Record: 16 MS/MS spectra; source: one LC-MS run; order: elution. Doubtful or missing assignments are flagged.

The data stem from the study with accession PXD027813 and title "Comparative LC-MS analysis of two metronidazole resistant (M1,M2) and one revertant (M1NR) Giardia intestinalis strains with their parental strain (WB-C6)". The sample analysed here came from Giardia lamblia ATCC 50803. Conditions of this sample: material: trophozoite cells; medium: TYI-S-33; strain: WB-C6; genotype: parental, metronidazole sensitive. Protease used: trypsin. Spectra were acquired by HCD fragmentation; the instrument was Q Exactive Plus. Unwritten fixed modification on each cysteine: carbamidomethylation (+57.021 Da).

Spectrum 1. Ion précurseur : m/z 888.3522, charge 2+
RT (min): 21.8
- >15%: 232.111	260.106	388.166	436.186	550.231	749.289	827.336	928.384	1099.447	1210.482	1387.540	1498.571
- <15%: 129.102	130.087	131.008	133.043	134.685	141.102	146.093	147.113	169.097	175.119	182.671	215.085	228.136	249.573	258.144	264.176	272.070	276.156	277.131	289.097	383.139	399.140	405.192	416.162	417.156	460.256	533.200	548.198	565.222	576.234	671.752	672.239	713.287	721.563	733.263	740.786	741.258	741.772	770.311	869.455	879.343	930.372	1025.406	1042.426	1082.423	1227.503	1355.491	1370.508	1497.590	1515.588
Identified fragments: {"129.10": "y1-H2O", "130.09": "y1-NH3", "133.04": "a1", "147.11": "y1", "228.14": "int VQ", "232.11": "a2", "258.14": "y2-H2O", "260.11": "b2", "276.16": "y2", "289.10": "int QC", "388.17": "b3", "417.16": "int QCQ", "436.19": "y3", "533.20": "y4-NH3", "548.20": "b4", "550.23": "y4", "713.29": "y5", "749.29": "y13-H2O²⁺", "770.31": "y6", "827.34": "y7", "879.34": "precursor-NH3²⁺", "928.38": "y8", "1025.41": "y9-NH3", "1042.43": "y9", "1082.42": "y10-NH3", "1099.45": "y10", "1210.48": "y11-NH3", "1227.50": "y11", "1370.51": "y12-NH3", "1387.54": "y12", "1497.59": "y13-H2O", "1498.57": "y13-NH3", "1515.59": "y13"}
Possible sequences:
* CVQCQGNTGGYNCEK with an M+1 precursor (almost certain)

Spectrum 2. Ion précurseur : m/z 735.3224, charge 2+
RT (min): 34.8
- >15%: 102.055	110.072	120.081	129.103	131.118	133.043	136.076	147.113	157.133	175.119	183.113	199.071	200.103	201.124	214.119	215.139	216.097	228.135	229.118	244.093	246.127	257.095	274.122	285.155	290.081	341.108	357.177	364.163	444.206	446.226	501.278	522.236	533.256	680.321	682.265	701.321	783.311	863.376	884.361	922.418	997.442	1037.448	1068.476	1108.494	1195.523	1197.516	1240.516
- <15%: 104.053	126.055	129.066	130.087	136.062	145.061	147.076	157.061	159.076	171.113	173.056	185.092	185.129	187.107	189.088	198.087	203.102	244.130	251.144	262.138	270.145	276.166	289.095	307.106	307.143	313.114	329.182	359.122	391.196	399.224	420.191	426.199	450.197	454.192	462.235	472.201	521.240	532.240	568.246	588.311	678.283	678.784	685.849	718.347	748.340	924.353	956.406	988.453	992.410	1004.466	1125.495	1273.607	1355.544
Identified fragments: {"120.08": "immonium F", "129.10": "y1-H2O", "130.09": "y1-NH3", "133.04": "immonium C(cam)", "147.11": "y1", "244.13": "y2-H2O", "246.13": "a2", "262.14": "y2", "274.12": "b2", "446.23": "y4", "533.26": "y5", "678.28": "y12²⁺", "678.78": "y12²⁺ 13C", "680.32": "y6", "922.42": "y8", "1037.45": "y9", "1108.49": "y10", "1195.52": "y11", "1355.54": "y12"}
Possible sequences:
* ICSADNQFSPSDK with an M+1 precursor (almost certain)

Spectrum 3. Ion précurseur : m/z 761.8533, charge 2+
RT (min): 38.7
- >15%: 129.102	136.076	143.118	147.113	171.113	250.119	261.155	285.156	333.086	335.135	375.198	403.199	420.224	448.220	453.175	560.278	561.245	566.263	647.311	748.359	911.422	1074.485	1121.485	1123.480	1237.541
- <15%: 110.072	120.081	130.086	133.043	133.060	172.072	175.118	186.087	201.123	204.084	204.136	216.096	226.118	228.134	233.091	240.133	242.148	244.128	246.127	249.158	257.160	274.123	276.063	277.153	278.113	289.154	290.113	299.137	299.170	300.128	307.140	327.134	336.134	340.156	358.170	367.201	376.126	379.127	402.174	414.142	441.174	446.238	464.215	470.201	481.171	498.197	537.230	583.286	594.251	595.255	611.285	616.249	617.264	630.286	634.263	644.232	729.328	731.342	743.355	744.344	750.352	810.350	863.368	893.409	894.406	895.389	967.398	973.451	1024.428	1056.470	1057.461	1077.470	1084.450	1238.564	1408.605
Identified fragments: {"129.10": "y1-H2O", "130.09": "y1-NH3", "136.08": "immonium Y", "143.12": "a2", "147.11": "y1", "171.11": "b2", "172.07": "int GN", "186.09": "int NA", "244.13": "y2-NH3", "250.12": "int NY-CO", "257.16": "a3", "261.16": "y2", "278.11": "int NY", "285.16": "b3", "299.14": "int YY-CO", "300.13": "int NAN", "327.13": "int YY", "335.14": "int GNY", "358.17": "y3-NH3", "375.20": "y3", "420.22": "a4", "441.17": "int NYY", "446.24": "y4", "448.22": "b4", "498.20": "int GNYY", "560.28": "y5", "583.29": "a5", "594.25": "b5-NH3", "595.26": "b5-NH3 13C", "611.29": "b5", "630.29": "y6-NH3", "647.31": "y6", "748.36": "y7", "893.41": "y8-H2O", "894.41": "y8-H2O 13C", "911.42": "y8", "1056.47": "y9-H2O", "1057.46": "y9-NH3", "1074.49": "y9", "1237.54": "y10", "1408.61": "y12"}
Possible sequences:
* IGNYYYTSNANNK with an M+1 precursor (almost certain)

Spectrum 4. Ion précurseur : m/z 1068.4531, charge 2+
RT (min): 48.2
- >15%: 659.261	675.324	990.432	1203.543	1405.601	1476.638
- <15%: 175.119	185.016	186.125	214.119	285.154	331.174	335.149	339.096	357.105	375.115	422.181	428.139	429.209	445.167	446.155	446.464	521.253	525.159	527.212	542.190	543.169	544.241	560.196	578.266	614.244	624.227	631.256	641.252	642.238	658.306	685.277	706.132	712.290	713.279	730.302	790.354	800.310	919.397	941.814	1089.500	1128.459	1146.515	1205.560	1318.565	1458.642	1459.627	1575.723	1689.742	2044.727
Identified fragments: {"175.12": "y1", "186.13": "int NV-CO", "214.12": "int NV", "285.15": "int ANV", "335.15": "y2", "357.11": "b4-H2O", "375.12": "b4", "422.18": "y3", "428.14": "b5-H2O", "446.16": "b5", "521.25": "y4", "542.19": "b6-H2O", "543.17": "b6-NH3", "560.20": "b6", "578.27": "y5", "641.25": "b7-H2O", "642.24": "b7-NH3", "658.31": "y6-NH3", "659.26": "b7", "675.32": "y6", "712.29": "b8-H2O", "713.28": "b8-NH3", "730.30": "b8", "790.35": "y7", "800.31": "b9-NH3", "919.40": "y8", "990.43": "y9", "1089.50": "y10", "1128.46": "b13-NH3", "1146.52": "y11", "1203.54": "y12", "1318.57": "y13", "1405.60": "y14", "1458.64": "y15-H2O", "1459.63": "y15-NH3", "1476.64": "y15", "1575.72": "y16", "1689.74": "y17"}
Possible sequences:
* DDGSANVASDGGVAEDPGVSCR with an M+1 precursor (almost certain)

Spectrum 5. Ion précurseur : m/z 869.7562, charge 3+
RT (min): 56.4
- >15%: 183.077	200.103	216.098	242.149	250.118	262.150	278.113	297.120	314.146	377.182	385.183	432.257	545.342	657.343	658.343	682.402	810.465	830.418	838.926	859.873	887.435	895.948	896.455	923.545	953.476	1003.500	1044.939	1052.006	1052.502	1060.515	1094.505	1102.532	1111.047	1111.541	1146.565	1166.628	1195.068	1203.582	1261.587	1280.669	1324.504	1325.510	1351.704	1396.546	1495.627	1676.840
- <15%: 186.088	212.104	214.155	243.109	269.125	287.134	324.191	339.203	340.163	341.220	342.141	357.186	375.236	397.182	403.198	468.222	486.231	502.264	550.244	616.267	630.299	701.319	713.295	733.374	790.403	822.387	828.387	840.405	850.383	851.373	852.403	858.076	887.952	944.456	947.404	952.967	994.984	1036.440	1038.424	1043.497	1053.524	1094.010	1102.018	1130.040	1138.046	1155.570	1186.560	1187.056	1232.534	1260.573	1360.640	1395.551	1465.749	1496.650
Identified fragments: {"183.08": "b2-NH3", "186.09": "int NA", "200.10": "b2", "212.10": "int NP", "214.16": "int LQ-CO", "216.10": "int TN", "242.15": "int LQ", "243.11": "int QN", "262.15": "y2", "269.13": "int NAT-H2O", "287.13": "int NAT", "297.12": "b3-NH3", "314.15": "b3", "357.19": "a4", "375.24": "y3", "385.18": "b4", "397.18": "int PNNA", "432.26": "y4", "468.22": "b5-H2O", "486.23": "b5", "545.34": "y5", "682.40": "y6", "701.32": "b7", "733.37": "y13²⁺", "790.40": "y14²⁺", "810.47": "y7", "830.42": "y15-NH3²⁺", "838.93": "y15²⁺", "887.44": "y16-NH3²⁺", "895.95": "y16²⁺", "896.46": "y16²⁺ 13C", "923.55": "y8", "944.46": "y17-NH3²⁺", "952.97": "y17²⁺", "953.48": "y17²⁺ 13C", "994.98": "y18-NH3²⁺", "1003.50": "y18²⁺", "1052.01": "y19-NH3²⁺", "1052.50": "y19-NH3²⁺ 13C", "1060.52": "y19²⁺", "1102.02": "y20-H2O²⁺", "1102.53": "y20-NH3²⁺", "1111.05": "y20²⁺", "1111.54": "y20²⁺ 13C", "1138.05": "y21-NH3²⁺", "1146.57": "y21²⁺", "1166.63": "y10", "1195.07": "y22-NH3²⁺", "1203.58": "y22²⁺", "1280.67": "y11", "1351.70": "y12", "1465.75": "y13", "1676.84": "y15"}
Possible sequences:
* AQNATNTNNPNNANNELQHLGLSR with an M+2 precursor (almost certain)

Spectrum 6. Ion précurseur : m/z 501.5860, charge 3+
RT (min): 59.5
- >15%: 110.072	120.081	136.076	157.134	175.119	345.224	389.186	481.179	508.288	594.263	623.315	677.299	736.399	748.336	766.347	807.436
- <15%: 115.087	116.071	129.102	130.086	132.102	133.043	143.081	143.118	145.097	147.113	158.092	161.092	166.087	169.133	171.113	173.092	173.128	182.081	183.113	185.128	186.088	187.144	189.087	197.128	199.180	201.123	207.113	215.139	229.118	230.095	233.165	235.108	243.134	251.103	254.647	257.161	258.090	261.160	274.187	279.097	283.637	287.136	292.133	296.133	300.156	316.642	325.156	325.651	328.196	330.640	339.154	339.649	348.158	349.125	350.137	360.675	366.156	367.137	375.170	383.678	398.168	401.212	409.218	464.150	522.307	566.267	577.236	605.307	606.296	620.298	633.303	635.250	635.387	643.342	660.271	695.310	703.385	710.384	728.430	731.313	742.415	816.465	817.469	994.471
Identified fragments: {"110.07": "immonium H", "136.08": "immonium Y", "143.12": "int AV-CO", "145.10": "int TA-CO", "157.13": "int AL-CO", "158.09": "y1-NH3", "171.11": "int AV", "173.09": "int TA", "175.12": "y1", "185.13": "int AL", "187.14": "int LT-CO", "197.13": "int LT-H2O", "201.12": "int LD-CO", "207.11": "int YA-CO", "215.14": "int LT", "229.12": "int LD", "235.11": "int YA", "251.10": "int DY-CO", "254.65": "y4²⁺", "257.16": "y2-NH3", "274.19": "y2", "279.10": "int DY", "300.16": "int ALD", "328.20": "y3-NH3", "339.15": "b6-H2O²⁺", "339.65": "b6-NH3²⁺", "345.22": "y3", "348.16": "b6²⁺", "349.13": "b3-H2O", "350.14": "int DYA", "367.14": "b3", "383.68": "b7²⁺", "464.15": "b4-NH3", "481.18": "b4", "508.29": "y4", "566.27": "a5", "577.24": "b5-NH3", "594.26": "b5", "605.31": "y5-H2O", "623.32": "y5", "677.30": "b6-H2O", "695.31": "b6", "736.40": "y6", "748.34": "b7-H2O", "766.35": "b7", "807.44": "y7"}
Possible sequences:
* DNHNLTALDYAVR with an M+1 precursor (almost certain)

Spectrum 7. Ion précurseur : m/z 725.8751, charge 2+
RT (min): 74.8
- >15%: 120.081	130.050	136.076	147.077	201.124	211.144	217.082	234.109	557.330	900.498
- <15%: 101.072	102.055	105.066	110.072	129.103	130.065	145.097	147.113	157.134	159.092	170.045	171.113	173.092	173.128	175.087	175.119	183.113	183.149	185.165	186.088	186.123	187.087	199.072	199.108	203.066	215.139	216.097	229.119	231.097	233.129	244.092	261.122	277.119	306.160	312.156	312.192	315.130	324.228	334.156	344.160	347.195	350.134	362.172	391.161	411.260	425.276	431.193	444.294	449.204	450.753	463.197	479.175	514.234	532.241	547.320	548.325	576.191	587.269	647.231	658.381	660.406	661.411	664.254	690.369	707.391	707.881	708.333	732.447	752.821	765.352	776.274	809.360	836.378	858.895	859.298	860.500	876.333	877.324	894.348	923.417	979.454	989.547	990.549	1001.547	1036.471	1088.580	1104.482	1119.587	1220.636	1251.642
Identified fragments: {"136.08": "immonium Y", "171.11": "a2", "175.12": "y1", "199.11": "b2", "344.16": "b3-H2O", "362.17": "b3", "431.19": "b4-H2O", "444.29": "y4", "449.20": "b4", "450.75": "y8²⁺", "532.24": "b5-H2O", "900.50": "y8", "1001.55": "y9", "1088.58": "y10", "1251.64": "y11"}
Possible sequences:
* TPYSTPLMDAVVR with an M+1 precursor (almost certain)

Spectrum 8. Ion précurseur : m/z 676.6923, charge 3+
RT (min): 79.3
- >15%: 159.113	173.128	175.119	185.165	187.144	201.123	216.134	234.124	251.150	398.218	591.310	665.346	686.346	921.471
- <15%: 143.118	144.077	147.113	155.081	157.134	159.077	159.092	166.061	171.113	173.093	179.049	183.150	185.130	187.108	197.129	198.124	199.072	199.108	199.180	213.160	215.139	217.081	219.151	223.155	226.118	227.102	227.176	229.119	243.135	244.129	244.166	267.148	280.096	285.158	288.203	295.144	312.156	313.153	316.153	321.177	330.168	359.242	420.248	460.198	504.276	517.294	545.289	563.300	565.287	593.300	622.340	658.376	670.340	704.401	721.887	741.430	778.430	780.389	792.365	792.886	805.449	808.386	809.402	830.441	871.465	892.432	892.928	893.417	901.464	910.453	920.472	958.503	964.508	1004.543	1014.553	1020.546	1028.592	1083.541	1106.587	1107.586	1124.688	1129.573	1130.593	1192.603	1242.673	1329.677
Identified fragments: {"147.11": "y1", "159.11": "a2", "187.11": "b2", "216.13": "y2-H2O", "321.18": "y3", "420.25": "y4", "565.29": "y10²⁺", "665.35": "y12²⁺", "721.89": "y13²⁺", "741.43": "y7", "778.43": "y14²⁺", "901.46": "y8", "964.51": "y18²⁺", "1014.55": "y9", "1129.57": "y10", "1242.67": "y11", "1329.68": "y12"}
Possible sequences:
* VSNNGLISLDICHAIVSSK with an M+1 precursor (almost certain)

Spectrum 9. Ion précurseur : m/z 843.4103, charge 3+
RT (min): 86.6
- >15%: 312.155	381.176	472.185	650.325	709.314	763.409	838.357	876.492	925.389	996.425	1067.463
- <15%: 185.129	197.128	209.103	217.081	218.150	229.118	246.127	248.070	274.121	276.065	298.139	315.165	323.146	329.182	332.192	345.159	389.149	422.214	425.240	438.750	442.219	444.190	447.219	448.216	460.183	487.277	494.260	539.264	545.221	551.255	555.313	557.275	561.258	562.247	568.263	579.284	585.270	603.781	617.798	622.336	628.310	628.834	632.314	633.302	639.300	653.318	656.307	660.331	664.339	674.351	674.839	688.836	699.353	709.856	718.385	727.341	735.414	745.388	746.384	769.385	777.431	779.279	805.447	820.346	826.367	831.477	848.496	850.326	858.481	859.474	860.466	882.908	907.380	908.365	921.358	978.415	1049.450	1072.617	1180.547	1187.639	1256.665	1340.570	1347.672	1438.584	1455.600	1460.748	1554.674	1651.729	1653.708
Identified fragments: {"185.13": "int IA", "197.13": "int PV", "209.10": "b2", "217.08": "int SE", "218.15": "y2", "229.12": "int VE", "246.13": "int CI-CO", "248.07": "int DC-CO", "274.12": "int CI", "276.07": "int DC", "312.16": "int PVD", "315.17": "y3-NH3", "323.15": "b3", "332.19": "y3", "345.16": "int CIA", "389.15": "int DCI", "422.21": "b4", "425.24": "int LPVD", "438.75": "b8²⁺", "447.22": "y4", "460.18": "int DCIA", "472.19": "int PVDC", "487.28": "b9²⁺", "545.22": "y5-NH3", "551.26": "b5", "562.25": "y5", "585.27": "int PVDCI", "632.31": "b6-H2O", "633.30": "b6-NH3", "650.33": "b6", "656.31": "int PVDCIA", "709.31": "y6", "735.41": "a7", "746.38": "b7-NH3", "763.41": "b7", "820.35": "y7-H2O", "826.37": "y15²⁺", "838.36": "y7", "848.50": "a8", "858.48": "b8-H2O", "859.47": "b8-NH3", "876.49": "b8", "882.91": "y16²⁺", "907.38": "y8-H2O", "908.37": "y8-NH3", "925.39": "y8", "978.42": "y9-H2O", "996.43": "y9", "1049.45": "y10-H2O", "1067.46": "y10", "1072.62": "b10", "1180.55": "y11", "1187.64": "b11", "1340.57": "y12", "1347.67": "b12", "1438.58": "y13-NH3", "1455.60": "y13", "1460.75": "b13", "1554.67": "y14", "1651.73": "y15"}
Possible sequences:
* AHNVEVILPVDCIAASEFDDNAK with an M+1 precursor (almost certain)

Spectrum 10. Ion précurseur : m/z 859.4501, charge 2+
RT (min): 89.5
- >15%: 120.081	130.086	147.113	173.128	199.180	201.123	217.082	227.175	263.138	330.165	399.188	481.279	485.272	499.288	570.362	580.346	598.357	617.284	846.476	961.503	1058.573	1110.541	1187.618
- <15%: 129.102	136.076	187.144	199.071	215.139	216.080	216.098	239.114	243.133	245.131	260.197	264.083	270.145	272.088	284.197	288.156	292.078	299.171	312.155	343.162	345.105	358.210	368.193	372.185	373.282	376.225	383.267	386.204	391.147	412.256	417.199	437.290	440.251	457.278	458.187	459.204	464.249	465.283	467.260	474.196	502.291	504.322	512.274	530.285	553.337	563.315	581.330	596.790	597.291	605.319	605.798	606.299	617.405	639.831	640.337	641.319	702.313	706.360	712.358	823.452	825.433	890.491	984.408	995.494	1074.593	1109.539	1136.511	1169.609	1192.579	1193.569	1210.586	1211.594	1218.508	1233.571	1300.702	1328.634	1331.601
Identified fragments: {"129.10": "y1-H2O", "130.09": "y1-NH3", "147.11": "y1", "173.13": "a2", "201.12": "b2", "270.15": "b3-H2O", "288.16": "b3", "312.16": "int LSE-H2O", "330.17": "int LSE", "399.19": "b4-H2O", "417.20": "b4", "502.29": "a5", "512.27": "b5-H2O", "530.29": "b5", "605.32": "y5", "641.32": "b6-H2O", "706.36": "y6", "890.49": "y8", "1058.57": "y10", "1169.61": "y11-H2O", "1187.62": "y11", "1300.70": "y12"}
Possible sequences:
* SLSELEPAALTEELSK with an M+1 precursor (almost certain)

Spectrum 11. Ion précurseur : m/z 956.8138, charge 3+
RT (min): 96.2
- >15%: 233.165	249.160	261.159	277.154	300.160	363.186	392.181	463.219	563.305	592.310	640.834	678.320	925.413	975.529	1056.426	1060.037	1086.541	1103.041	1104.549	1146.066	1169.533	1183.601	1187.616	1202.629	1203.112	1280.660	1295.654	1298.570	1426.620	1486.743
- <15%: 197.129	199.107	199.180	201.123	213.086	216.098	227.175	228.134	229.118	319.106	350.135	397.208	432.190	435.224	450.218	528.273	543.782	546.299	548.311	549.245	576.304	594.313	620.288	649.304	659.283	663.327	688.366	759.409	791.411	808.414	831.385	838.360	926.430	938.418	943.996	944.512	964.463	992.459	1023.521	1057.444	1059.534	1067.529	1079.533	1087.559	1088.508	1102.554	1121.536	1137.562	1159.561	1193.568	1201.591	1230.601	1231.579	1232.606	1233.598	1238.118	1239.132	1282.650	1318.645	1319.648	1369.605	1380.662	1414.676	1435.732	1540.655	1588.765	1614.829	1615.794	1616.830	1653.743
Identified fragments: {"199.18": "int LI-CO", "201.12": "int IS", "213.09": "int PD", "227.18": "int LI", "229.12": "int LD", "249.16": "a2", "277.15": "b2", "319.11": "int SAC", "363.19": "y3", "392.18": "b3", "397.21": "int PDAL", "432.19": "int CTGL", "435.22": "a4", "450.22": "y4", "463.22": "b4", "548.31": "a5", "563.31": "y5", "576.30": "b5", "594.31": "y11²⁺", "663.33": "b6", "678.32": "y6", "791.41": "y7", "975.53": "y9", "1023.52": "y19²⁺", "1086.54": "b21-NH3²⁺", "1102.55": "y21²⁺", "1137.56": "y22-NH3²⁺", "1146.07": "y22²⁺", "1187.62": "y11", "1202.63": "y23²⁺", "1238.12": "y24²⁺", "1295.65": "y25²⁺", "1318.65": "y12", "1319.65": "y12 13C", "1380.66": "b13", "1486.74": "y14", "1614.83": "y15"}
Possible sequences:
* YLDAISSACTGLKPAMPDALIDLSSEK with an M+2 precursor (almost certain)

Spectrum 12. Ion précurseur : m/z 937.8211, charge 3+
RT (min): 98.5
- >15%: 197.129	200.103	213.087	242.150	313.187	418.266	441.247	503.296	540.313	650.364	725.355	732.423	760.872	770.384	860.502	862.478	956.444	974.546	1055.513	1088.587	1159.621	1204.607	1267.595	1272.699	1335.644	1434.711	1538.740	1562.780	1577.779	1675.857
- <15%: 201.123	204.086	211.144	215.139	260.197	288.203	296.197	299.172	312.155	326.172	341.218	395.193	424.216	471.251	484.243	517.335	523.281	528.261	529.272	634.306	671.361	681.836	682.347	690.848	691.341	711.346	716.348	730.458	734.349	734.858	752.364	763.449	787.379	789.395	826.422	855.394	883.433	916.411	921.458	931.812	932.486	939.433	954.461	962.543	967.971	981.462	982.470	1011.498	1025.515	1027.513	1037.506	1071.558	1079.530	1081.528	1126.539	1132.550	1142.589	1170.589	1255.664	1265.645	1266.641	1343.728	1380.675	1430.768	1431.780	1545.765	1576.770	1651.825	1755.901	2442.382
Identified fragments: {"200.10": "int QA", "201.12": "int LS", "211.14": "int PL", "213.09": "int PD", "242.15": "int QL", "288.20": "y2", "299.17": "int LAN", "326.17": "int PDL", "484.24": "int PDLSA", "503.30": "y4", "528.26": "b10²⁺", "529.27": "b5", "634.31": "b12²⁺", "650.36": "y5", "681.84": "b13-H2O²⁺", "690.85": "b13²⁺", "725.36": "b14-H2O²⁺", "734.35": "b14²⁺", "760.87": "b15-H2O²⁺", "763.45": "y6", "826.42": "b16²⁺", "860.50": "y7", "883.43": "b8", "931.81": "precursor-NH3³⁺", "954.46": "b9", "974.55": "y8", "1027.51": "a10", "1037.51": "b10-H2O", "1055.51": "b10", "1071.56": "y9-NH3", "1088.59": "y9", "1142.59": "y10-NH3", "1159.62": "y10", "1255.66": "y11-NH3", "1267.60": "b12", "1272.70": "y11", "1343.73": "y12", "1380.68": "b13", "1430.77": "y13", "1431.78": "y13 13C", "1538.74": "b15", "1651.83": "b16"}
Possible sequences:
* VSEGRPEQATPDLSALANNPLFSQLR with an M+1 precursor (almost certain)

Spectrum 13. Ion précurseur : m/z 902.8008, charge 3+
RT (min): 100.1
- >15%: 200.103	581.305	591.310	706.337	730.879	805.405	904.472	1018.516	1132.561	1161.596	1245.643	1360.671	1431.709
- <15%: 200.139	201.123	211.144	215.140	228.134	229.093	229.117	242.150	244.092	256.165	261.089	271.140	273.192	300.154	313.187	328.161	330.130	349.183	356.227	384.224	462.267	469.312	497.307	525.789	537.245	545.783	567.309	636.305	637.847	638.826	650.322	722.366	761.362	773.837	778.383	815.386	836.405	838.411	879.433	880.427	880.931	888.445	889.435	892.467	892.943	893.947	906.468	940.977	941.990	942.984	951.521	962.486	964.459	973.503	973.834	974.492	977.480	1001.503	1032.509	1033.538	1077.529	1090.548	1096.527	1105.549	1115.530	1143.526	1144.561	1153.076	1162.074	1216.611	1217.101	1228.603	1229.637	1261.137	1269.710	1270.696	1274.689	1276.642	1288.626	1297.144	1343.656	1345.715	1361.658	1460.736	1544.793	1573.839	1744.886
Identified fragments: {"200.10": "int AQ", "200.14": "int LN-CO", "201.12": "int LS", "228.13": "int LN", "229.09": "int NN", "229.12": "int DL", "242.15": "int QL", "256.17": "b3", "271.14": "int AAQ", "300.15": "int IAD", "313.19": "int AQL", "328.16": "int NNV", "349.18": "y3", "356.23": "a4", "384.22": "b4", "462.27": "y4", "469.31": "a5", "497.31": "b5", "581.31": "b11²⁺", "591.31": "y5", "637.85": "b12²⁺", "706.34": "y6", "722.37": "b14-NH3²⁺", "730.88": "b14²⁺", "805.41": "y7", "892.94": "b17-NH3²⁺", "904.47": "y8", "940.98": "y17²⁺", "941.99": "b18-H2O²⁺", "1018.52": "y9", "1032.51": "y19-NH3²⁺", "1033.54": "b10", "1096.53": "y20-NH3²⁺", "1115.53": "y10-NH3", "1132.56": "y10", "1153.08": "y21-NH3²⁺", "1161.60": "b11", "1216.61": "y22-H2O²⁺", "1217.10": "y22-NH3²⁺", "1245.64": "y11", "1261.14": "y23²⁺", "1274.69": "b12", "1343.66": "y12-NH3", "1345.72": "b13", "1360.67": "y12", "1431.71": "y13", "1460.74": "b14", "1544.79": "y14", "1573.84": "b15"}
Possible sequences:
* LAAQLQEAHAQIADLNNVVDELSSR with an M+1 precursor (almost certain)

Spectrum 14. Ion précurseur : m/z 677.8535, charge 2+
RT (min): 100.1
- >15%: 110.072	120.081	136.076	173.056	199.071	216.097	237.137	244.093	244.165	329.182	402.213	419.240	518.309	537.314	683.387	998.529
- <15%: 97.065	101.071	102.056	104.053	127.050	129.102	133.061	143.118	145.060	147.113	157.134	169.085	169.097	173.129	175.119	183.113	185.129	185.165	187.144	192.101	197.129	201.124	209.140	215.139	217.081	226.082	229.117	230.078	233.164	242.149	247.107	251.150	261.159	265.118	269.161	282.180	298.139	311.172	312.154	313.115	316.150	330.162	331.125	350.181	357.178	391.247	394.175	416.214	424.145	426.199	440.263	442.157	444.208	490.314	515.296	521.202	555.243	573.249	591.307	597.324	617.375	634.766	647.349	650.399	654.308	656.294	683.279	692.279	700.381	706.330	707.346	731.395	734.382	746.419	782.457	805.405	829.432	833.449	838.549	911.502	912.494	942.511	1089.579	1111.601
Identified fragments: {"102.06": "immonium E", "120.08": "immonium F", "129.10": "y1-H2O", "136.08": "immonium Y", "147.11": "y1", "244.17": "y2", "247.11": "b2-H2O", "265.12": "b2", "394.18": "b3-H2O", "654.31": "b5", "700.38": "y6", "829.43": "y7", "942.51": "y8", "1089.58": "y9"}
Possible sequences:
* YTFIEDILDPK with an M+1 precursor (more likely than not)

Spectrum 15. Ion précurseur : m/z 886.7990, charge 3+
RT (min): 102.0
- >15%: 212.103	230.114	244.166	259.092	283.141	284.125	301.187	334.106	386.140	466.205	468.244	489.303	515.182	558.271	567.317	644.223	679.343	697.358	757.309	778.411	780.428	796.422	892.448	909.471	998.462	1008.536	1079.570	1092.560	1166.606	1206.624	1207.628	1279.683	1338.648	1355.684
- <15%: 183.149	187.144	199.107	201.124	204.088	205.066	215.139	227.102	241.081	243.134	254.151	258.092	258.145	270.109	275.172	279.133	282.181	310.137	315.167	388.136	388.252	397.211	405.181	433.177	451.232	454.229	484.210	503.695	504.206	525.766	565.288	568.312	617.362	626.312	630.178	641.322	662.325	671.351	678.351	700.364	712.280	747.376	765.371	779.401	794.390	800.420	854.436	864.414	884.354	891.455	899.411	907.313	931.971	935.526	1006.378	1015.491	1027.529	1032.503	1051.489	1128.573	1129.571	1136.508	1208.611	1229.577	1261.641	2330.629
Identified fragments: {"212.10": "b2-H2O", "230.11": "b2", "258.15": "y2-NH3", "275.17": "y2", "283.14": "int QPG", "284.13": "int PGE", "310.14": "b3-NH3", "388.25": "y3", "397.21": "int PGEL", "468.24": "int PGELA", "489.30": "y4", "567.32": "int PGELAV", "617.36": "y5", "626.31": "b6", "679.34": "b7-H2O", "697.36": "b7", "778.41": "b8-H2O", "779.40": "b8-NH3", "780.43": "y6", "796.42": "b8", "891.46": "y7-H2O", "892.45": "y7-NH3", "909.47": "y7", "1008.54": "y8", "1079.57": "y9", "1166.61": "y10", "1279.68": "y11"}
Possible sequences:
* TQPGELAVPNANSVLSAVEYQTIQK with an M+1 precursor (almost certain)

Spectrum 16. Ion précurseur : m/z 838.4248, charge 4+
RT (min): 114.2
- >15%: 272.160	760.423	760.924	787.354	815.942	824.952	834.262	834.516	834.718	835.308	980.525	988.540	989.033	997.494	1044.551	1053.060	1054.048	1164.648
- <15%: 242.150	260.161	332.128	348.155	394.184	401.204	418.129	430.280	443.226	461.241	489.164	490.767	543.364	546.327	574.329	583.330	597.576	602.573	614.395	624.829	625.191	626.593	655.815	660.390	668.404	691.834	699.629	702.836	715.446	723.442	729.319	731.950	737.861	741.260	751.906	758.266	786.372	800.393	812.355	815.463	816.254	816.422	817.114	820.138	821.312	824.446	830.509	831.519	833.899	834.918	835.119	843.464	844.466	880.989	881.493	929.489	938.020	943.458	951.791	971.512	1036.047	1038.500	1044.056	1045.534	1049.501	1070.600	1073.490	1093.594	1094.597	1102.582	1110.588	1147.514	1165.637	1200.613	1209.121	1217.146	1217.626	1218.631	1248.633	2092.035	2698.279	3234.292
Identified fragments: {"272.16": "b3", "332.13": "int AEM", "401.20": "b4", "430.28": "y4", "490.77": "y9²⁺", "543.36": "y5", "614.40": "y6", "751.91": "y14-NH3²⁺", "760.42": "y14²⁺", "760.92": "y14²⁺ 13C", "815.94": "y15-NH3²⁺", "824.45": "y15²⁺", "824.95": "y15²⁺ 13C", "843.46": "y8", "880.99": "y16²⁺", "881.49": "y16²⁺ 13C", "929.49": "y17-NH3²⁺", "938.02": "y17²⁺", "980.53": "y9", "988.54": "y18²⁺", "989.03": "y18²⁺ 13C", "1044.06": "y19-H2O²⁺", "1044.55": "y19-NH3²⁺", "1053.06": "y19²⁺", "1093.59": "y10", "1094.60": "y10 13C", "1102.58": "y20²⁺", "1147.51": "b11", "1164.65": "y11", "1217.15": "y22²⁺"}
Possible sequences:
* SLAEMGDTLDNVETNLQNQIAIHNDAIAALR (more likely than not)
* SLAEMGDTLNNVETNLQNQIAIHNDAIAALR with an M+1 precursor (less likely)
* SLAEMGDTLNNVETNLQNQIAIHNDALAALR with an M+1 precursor (less likely)